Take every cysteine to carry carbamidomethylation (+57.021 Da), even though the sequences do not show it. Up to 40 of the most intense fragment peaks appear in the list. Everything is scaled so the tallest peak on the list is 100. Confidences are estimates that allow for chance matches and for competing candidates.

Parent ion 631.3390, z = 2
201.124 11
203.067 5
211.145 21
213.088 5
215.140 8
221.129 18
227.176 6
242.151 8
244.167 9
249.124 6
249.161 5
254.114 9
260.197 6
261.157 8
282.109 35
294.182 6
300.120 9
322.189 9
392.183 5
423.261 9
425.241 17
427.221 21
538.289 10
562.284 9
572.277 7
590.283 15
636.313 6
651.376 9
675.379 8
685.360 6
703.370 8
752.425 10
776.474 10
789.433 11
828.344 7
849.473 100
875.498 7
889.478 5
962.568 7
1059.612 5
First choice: DSPLPTIDYLK
Estimated confidence: 0.99
Competing matches: none
PTMs: none; Share of listed intensity explained: 61%; Bonds covered: 8 of 10
Ion assignments:
201.124 11 ?
203.067 5 b2
211.145 21 internal PL
213.088 5 ?
215.140 8 internal TI
221.129 18 ?
227.176 6 ?
242.151 8 ?
244.167 9 ?
249.124 6 ?
249.161 5 ?
254.114 9 ?
260.197 6 y2
261.157 8 ?
282.109 35 b3-H2O
294.182 6 ?
300.120 9 b3
322.189 9 ?
392.183 5 internal IDY
423.261 9 y3
425.241 17 y7(2+)
427.221 21 internal PTID
538.289 10 y4
562.284 9 ?
572.277 7 ?
590.283 15 internal PTIDY
636.313 6 ?
651.376 9 y5
675.379 8 ?
685.360 6 ?
703.370 8 internal PTIDYL
752.425 10 y6
776.474 10 ?
789.433 11 ?
828.344 7 ?
849.473 100 y7
875.498 7 ?
889.478 5 ?
962.568 7 ?
1059.612 5 y9

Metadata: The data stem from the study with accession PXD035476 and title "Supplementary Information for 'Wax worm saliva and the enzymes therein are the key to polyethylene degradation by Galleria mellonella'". Sample from Galleria mellonella. Sample details: material: saliva; time: larva; medium: beeswax. Proteolysis: trypsin. Instrument | Q Exactive HF.